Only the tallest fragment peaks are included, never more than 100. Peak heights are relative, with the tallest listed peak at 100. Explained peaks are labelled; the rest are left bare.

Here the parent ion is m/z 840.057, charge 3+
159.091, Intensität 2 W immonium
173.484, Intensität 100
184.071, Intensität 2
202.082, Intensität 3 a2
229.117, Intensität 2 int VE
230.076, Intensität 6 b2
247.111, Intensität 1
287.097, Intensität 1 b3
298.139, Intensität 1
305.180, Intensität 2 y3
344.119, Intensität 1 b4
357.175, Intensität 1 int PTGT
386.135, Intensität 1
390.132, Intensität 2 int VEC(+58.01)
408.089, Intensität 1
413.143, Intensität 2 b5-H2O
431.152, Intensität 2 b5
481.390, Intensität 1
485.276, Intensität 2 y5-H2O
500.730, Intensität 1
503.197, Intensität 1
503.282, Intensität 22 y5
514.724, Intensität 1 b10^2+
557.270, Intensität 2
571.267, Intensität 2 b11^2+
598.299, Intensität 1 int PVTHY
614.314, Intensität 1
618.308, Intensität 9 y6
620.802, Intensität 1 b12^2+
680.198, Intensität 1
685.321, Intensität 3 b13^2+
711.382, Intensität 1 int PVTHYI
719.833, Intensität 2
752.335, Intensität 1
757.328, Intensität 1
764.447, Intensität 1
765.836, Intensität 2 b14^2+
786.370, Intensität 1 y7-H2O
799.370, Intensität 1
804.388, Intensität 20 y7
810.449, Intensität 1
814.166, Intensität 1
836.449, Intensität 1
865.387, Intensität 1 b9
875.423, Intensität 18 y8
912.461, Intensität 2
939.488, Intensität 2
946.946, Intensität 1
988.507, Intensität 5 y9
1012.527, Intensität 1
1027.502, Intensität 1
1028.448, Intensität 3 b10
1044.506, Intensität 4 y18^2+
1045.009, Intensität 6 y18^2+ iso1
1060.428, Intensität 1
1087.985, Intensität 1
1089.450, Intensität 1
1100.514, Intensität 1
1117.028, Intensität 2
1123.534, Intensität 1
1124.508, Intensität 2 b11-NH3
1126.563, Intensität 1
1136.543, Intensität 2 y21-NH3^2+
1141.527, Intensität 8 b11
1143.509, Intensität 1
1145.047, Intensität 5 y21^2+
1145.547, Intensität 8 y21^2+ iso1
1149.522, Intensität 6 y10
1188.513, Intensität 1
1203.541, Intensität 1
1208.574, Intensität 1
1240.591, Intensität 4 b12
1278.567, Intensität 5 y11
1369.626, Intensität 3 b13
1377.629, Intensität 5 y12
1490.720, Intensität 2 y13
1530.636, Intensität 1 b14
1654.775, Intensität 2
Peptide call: NDGGSPVTHYIVEC(+58.01)LAWDPTGTK
P(correct): 99%
Formula: C110H164N28O38S
Theoretical neutral mass: 2517.1482 Da
Explained intensity: 55%

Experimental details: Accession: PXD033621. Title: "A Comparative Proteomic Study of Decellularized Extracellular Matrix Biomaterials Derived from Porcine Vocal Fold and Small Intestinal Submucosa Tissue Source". Derived from Sus scrofa. Conditions of this sample: material: vocal fold; treatment: decellularized. For digestion, trypsin was used. Instrument: Orbitrap Fusion.